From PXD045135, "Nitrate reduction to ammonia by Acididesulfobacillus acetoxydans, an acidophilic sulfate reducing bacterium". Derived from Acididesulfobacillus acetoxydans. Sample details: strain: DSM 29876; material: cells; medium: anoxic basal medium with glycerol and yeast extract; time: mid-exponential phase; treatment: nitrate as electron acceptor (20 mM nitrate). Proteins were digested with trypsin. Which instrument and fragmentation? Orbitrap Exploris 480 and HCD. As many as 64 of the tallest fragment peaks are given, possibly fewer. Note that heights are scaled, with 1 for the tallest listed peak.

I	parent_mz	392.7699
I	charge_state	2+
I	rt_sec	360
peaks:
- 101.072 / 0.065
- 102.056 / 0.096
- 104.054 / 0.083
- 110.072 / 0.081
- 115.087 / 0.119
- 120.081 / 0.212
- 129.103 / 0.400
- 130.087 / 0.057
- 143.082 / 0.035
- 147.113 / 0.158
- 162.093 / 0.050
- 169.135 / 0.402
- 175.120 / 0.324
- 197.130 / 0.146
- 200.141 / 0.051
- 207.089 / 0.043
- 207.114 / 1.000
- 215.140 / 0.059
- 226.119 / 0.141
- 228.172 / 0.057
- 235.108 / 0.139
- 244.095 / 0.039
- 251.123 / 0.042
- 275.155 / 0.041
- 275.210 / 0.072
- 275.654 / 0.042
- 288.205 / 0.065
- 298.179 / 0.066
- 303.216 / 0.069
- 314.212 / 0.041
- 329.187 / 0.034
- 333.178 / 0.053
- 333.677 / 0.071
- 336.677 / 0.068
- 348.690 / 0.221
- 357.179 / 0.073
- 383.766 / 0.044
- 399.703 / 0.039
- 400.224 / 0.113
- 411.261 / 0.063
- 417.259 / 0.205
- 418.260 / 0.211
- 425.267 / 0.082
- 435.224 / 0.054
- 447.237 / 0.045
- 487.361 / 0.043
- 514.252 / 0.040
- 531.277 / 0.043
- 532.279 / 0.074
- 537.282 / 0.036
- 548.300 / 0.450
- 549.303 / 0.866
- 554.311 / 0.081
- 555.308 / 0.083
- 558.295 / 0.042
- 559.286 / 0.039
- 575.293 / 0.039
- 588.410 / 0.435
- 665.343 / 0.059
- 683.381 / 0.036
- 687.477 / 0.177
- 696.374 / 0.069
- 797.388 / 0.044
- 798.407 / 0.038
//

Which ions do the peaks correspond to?
- 129.103: y1-H2O
- 130.087: y1-NH3
- 147.113: y1
- 169.135: a2
- 197.130: b2
- 298.179: b3
- 383.766: precursor-H2O(2+)
- 487.361: y4
- 588.410: y5
- 687.477: y6

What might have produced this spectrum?
PVTKVLK [90%]

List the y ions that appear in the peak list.
y1, y4, y5 and y6.

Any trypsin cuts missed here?
1, after K4.